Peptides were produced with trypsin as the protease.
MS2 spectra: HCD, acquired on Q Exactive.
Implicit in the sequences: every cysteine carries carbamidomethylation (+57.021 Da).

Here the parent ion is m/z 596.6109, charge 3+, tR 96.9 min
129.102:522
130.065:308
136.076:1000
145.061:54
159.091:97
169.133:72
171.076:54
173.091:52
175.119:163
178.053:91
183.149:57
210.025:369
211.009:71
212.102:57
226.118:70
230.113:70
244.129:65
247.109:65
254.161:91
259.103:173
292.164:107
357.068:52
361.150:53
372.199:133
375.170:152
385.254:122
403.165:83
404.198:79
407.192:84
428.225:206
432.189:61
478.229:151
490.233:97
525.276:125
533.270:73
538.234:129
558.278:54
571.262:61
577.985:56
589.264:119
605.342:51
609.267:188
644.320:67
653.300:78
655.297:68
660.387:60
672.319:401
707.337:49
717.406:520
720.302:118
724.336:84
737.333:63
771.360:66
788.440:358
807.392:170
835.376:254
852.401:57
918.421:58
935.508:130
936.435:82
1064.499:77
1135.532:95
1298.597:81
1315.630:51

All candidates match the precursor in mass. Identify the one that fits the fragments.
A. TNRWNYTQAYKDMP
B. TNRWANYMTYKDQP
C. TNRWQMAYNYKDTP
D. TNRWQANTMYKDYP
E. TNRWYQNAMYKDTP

Answer: A

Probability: 99%
Assigned peaks: 136.076 [immonium Y] | 159.091 [immonium W] | 247.109 [y2] | 372.199 [b3] | 375.170 [internal KDM] | 407.192 [internal YKD] | 478.229 [internal AYKD] | 490.233 [y4] | 538.234 [internal YKDM] | 558.278 [b4] | 653.300 [y5] | 655.297 [b5-NH3] | 672.319 [b5] | 724.336 [y6] | 771.360 [b12++] | 807.392 [a6] | 835.376 [b6] | 852.401 [y7] | 918.421 [b7-H2O] | 936.435 [b7] | 1064.499 [b8] | 1135.532 [b9] | 1298.597 [b10]
Likely interfering peptide: SGNFAGFQPLR, charge 2, m/z 597.31; its peaks: 145.061 [b2] | 175.119 [y1] | 259.103 [b3] | 385.254 [y3] | 660.387 [y5] | 717.406 [y6] | 788.440 [y7] | 935.508 [y8]